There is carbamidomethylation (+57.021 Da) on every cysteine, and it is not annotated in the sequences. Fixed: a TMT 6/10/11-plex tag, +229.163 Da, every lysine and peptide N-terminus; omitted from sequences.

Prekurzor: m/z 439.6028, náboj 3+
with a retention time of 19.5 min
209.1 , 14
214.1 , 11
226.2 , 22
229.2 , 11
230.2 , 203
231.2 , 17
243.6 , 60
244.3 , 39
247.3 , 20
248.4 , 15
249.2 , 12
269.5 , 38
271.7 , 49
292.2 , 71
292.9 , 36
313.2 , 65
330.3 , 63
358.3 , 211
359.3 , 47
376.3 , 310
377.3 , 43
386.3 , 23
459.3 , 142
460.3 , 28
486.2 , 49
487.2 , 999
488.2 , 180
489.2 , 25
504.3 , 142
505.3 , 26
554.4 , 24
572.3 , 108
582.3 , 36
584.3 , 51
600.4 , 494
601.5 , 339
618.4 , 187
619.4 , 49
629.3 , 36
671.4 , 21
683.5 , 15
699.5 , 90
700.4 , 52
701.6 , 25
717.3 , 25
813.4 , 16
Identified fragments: b2+ = 487.2 | b3+ = 600.4 | y1+ = 376.3 | b1+ = 358.3 | y3+ = 618.4 | b2+ M+1 = 488.2 | a2+ = 459.3 | y2+ = 504.3 | a3+ = 572.3 | b4+ = 699.5 | a1+ = 330.3 | y3+ M+1 = 619.4 | y1+ M+1 = 377.3 | b3-H2O+ = 582.3 | y2+ M+1 = 505.3 | b5+ = 813.4
First choice: QELVNQK
Assignment confidence: secure, 99%
Mods: only the fixed ones
Formula: C52[13C]8H103N13[15N]2O17
Explained intensity: 68%
Source protein: Phosphatidylinositol transfer protein alpha isoform (Pitpna, P53810)
Organism: Mus musculus
Neutral mass: 1315.787 Da

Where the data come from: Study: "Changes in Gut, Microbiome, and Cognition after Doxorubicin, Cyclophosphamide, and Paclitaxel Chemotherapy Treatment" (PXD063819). The sample was taken from Mus musculus. Mice were treated with chemotherapy (doxorubicin, cyclophosphamide and paclitaxel) to relate intestinal inflammation, gut microbiome changes and cognitive changes. Proteins were quantified in one TMT multiplex combining treated and control samples, split into basic-pH super-fractions. Protein digestion was performed with trypsin. Analysis was carried out on Orbitrap Eclipse. Fragments were measured at unit resolution, so match them within 0.5 m/z.